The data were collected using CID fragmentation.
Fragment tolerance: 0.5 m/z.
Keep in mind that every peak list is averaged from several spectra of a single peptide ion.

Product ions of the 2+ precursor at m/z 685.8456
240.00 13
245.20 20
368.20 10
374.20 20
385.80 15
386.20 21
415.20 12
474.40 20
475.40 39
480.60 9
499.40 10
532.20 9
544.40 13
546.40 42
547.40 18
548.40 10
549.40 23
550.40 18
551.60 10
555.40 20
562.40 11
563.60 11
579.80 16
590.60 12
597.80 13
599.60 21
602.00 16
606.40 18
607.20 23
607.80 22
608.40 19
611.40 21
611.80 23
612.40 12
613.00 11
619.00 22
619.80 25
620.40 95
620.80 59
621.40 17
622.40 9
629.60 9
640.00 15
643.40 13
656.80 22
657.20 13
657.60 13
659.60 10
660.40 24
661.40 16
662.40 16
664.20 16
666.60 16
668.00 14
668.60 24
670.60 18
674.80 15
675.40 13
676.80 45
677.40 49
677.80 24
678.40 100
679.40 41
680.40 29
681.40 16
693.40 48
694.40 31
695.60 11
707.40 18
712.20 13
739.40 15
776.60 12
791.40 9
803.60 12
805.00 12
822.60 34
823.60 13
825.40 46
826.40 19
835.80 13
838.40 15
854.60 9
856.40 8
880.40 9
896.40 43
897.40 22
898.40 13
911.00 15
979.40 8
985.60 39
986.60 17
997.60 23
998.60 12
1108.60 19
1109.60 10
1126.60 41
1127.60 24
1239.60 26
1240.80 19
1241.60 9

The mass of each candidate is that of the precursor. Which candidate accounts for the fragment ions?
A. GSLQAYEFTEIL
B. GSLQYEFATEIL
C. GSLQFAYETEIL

B = GSLQYEFATEIL.

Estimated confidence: 99%
Assigned peaks: 245.20: y2, 368.20: b4-H2O, 374.20: y3, 386.20: b4, 475.40: y4, 532.20: b5-NH3, 546.40: y5, 547.40: y5 iso1, 549.40: b5, 660.40: b6-H2O, 676.80: parent-H2O++, 678.40: b6, 679.40: b6 iso1, 693.40: y6, 822.60: y7, 823.60: y7 iso1, 825.40: b7, 826.40: b7 iso1, 896.40: b8, 897.40: b8 iso1, 979.40: b9-H2O, 985.60: y8, 986.60: y8 iso1, 997.60: b9, 998.60: b9 iso1, 1108.60: b10-H2O, 1126.60: b10, 1127.60: b10 iso1, 1239.60: b11